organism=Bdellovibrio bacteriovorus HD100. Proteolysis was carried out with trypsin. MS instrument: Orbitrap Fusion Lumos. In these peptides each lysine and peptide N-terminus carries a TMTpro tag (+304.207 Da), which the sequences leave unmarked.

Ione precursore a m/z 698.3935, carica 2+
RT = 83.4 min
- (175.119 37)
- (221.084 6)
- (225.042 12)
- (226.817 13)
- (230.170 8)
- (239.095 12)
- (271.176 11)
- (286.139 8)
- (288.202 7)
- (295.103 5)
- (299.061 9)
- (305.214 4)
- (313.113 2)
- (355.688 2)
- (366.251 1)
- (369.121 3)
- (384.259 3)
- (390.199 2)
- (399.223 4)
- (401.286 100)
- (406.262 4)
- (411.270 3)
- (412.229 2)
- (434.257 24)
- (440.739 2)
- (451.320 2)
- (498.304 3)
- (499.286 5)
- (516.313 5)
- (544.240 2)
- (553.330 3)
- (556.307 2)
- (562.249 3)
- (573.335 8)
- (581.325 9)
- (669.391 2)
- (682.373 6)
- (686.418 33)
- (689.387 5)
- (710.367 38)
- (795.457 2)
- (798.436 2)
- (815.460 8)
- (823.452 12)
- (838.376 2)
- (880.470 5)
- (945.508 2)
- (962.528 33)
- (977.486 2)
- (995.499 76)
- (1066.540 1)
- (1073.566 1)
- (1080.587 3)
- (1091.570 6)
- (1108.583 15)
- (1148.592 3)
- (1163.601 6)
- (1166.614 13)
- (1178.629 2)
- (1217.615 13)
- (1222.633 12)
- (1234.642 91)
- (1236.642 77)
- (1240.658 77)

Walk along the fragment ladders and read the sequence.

Precursor m/z 698.3935 at 2+ works out to 1394.772 Da neutral mass.

In the y series, reading runs from the C-terminus and begins at water plus a proton (19.018):
y1 175.119: +156.101 = R
y2 288.202: +113.083 = L/I
y3 401.286: +113.084 = L/I
y4 516.313: +115.027 = D
y5 573.335: +57.022 = G
y6 686.418: +113.083 = L/I
y7 815.460: +129.042 = E
y8 962.528: +147.068 = F
Mass difference, last y ion to MH+: 433.25 = E with the terminal +304.21

b series, read from the N-terminus, beginning at a proton (1.007):
b1 434.257: +433.250 = E with the terminal +304.21
b2 581.325: +147.068 = F
b3 710.367: +129.042 = E
b4 823.452: +113.085 = L/I
b5 880.470: +57.018 = G
b6 995.499: +115.029 = D
b7 1108.583: +113.084 = L/I
From the last b ion to the whole peptide (MH+ - H2O): 269.19 = possibly L/I + R (order not shown)

Record: peptide EFEIGDILR, matched; mass 1394.773 Da, calculated. Note that the steps do not separate L from I.

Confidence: firm
Fragment annotation: 175.119 (y1) | 288.202 (y2) | 401.286 (y3) | 516.313 (y4) | 573.335 (y5) | 686.418 (y6) | 815.460 (y7) | 962.528 (y8) | 434.257 (b1) | 581.325 (b2) | 710.367 (b3) | 823.452 (b4) | 880.470 (b5) | 995.499 (b6) | 1108.583 (b7) | 271.176 (y2-NH3) | 384.259 (y3-NH3) | 498.304 (y4-H2O) | 499.286 (y4-NH3) | 556.307 (y5-NH3) | 669.391 (y6-NH3) | 798.436 (y7-NH3) | 945.508 (y8-NH3) | 977.486 (b6-H2O) | 406.262 (a1) | 553.330 (a2) | 682.373 (a3) | 795.457 (a4) | 1080.587 (a7) | 689.387 (prec-H2O++) | 286.139 (int IGD) | 390.199 (int FEI) | 399.223 (int IGDI) | 305.214 (cleaved tag)